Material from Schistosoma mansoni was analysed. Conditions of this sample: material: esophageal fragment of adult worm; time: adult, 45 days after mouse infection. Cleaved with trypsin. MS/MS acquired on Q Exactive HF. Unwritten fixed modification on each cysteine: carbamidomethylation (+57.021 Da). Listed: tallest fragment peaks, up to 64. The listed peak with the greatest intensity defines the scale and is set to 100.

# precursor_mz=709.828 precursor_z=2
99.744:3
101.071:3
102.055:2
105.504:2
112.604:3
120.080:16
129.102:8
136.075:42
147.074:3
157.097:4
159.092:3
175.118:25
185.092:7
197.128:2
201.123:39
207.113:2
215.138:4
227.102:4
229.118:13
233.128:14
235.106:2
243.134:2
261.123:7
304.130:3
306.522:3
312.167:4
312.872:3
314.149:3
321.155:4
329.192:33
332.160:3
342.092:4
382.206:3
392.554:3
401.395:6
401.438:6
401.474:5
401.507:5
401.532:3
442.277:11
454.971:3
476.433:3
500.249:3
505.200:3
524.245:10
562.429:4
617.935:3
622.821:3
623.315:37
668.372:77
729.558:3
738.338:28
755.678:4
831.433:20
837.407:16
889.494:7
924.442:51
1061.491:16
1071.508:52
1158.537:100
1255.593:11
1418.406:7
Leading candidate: YPSFSVDVGYER (confidence 0.90)
PTMs: none; Calculated mass: 1417.6514 Da; Intensity explained: 57%; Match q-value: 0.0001; Source protein: Prolyl oligopeptidase (S09 family) (A0A3Q0KVF2); Residues: 267-278; Protein's organism: Schistosoma mansoni; Observed mass: 1417.641 Da; Residues whose order the peaks leave open: G9-E11
Annotated peaks:
y(1)	175.118
y(4)	524.245
y(5)	623.315
y(6)	738.338
y(7)	837.407
y(8)	924.442
y(9)	1071.508
y(10)	1158.537
y(11)	1255.593
b(2)	261.123
a(2)	233.128
internal-VG-CO	129.102
internal-VG	157.097
internal-PS	185.092
internal-SF-CO	207.113
internal-SF	235.106
internal-PSF-H2O	314.149
internal-PSF	332.160
imm(E)	102.055
imm(F)	120.080
imm(Y)	136.075